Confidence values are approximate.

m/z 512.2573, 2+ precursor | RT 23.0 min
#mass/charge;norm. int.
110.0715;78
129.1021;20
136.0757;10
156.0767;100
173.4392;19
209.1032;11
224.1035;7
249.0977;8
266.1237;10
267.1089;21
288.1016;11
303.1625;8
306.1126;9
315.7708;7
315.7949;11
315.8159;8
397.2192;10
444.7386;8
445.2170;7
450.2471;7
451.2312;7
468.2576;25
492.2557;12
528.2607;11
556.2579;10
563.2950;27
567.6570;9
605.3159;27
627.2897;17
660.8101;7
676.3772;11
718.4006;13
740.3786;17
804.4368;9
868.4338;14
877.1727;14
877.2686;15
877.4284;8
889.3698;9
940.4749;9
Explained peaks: 110.0715 is imm H | 156.0767 is y1 | 209.1032 is HA internal | 266.1237 is y2-18 | 267.1089 is y2-17 | 288.1016 is b3-18 | 303.1625 is y5(2+) | 306.1126 is b3 | 397.2192 is y3 | 450.2471 is y4-18 | 451.2312 is y4-17 | 468.2576 is y4 | 492.2557 is b5-64 | 528.2607 is a5 | 556.2579 is b5 | 563.2950 is b6-64 | 605.3159 is y5 | 627.2897 is b6 | 676.3772 is b7-64 | 718.4006 is y6 | 740.3786 is b7 | 804.4368 is b8-64 | 868.4338 is b8
Assignment: ASM[Oxidation]LHALQH [high, 99%]
Formula: C43H70N14O13S; Monoisotopic mass: 1022.4967 Da; Explained intensity: 72%; Bond coverage: 6 of 8; Neutral mass: 1022.500 Da; Order not shown by the fragments: A1-M3

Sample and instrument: Derived from Homo sapiens. A protease was not used on the sample before the peptides were measured. Data acquired on Orbitrap Fusion.